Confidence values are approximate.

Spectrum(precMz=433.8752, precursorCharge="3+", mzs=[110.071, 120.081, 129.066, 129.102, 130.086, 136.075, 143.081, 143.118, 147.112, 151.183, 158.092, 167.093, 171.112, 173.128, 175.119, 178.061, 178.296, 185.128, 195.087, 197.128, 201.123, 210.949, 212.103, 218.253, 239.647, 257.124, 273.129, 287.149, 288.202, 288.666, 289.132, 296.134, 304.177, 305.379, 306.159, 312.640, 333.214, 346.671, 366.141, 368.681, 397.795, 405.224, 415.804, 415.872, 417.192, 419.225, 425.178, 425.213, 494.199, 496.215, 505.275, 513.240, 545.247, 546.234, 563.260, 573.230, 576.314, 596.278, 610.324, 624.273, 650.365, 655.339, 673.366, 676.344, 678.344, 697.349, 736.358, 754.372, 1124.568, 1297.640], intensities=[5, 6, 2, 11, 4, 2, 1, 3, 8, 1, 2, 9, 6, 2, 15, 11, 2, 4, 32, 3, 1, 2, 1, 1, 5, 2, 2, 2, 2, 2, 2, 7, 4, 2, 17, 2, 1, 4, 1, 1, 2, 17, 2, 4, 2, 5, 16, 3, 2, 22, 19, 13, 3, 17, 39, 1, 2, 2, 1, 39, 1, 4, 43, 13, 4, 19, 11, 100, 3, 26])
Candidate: [+57.0215]-THEAQIQEMR (confidence 60%); or TH[+57.0215]EAQIQEMR (confidence 15%); or something unlisted (confidence 25%)
Annotation, taking the likeliest candidate: 175.12 is y1, 306.16 is y2, 563.26 is y4, 676.34 is y5, 296.13 is b2, 425.18 is b3, 496.22 is b4, 624.27 is b5, 312.64 is b5 2+, 158.09 is y1-NH3, 289.13 is y2-NH3, 417.19 is y3-H2O, 545.25 is y4-H2O, 546.23 is y4-NH3, 273.13 is y4-H2O 2+, 596.28 is a5, 110.07 is imm(H)

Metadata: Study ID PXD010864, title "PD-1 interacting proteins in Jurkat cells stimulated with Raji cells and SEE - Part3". The analysed material came from Homo sapiens. The sample: strain: Jurkat T cells with Raji B cells; material: cell lysate; extract: Strep-Tactin affinity purification of PD-1 complexes. Digestion protease: trypsin. Note that the instrument was Orbitrap Fusion Lumos. The peak lists were processed by MaxQuant, which moves fragments of known charge to their 1+ m/z.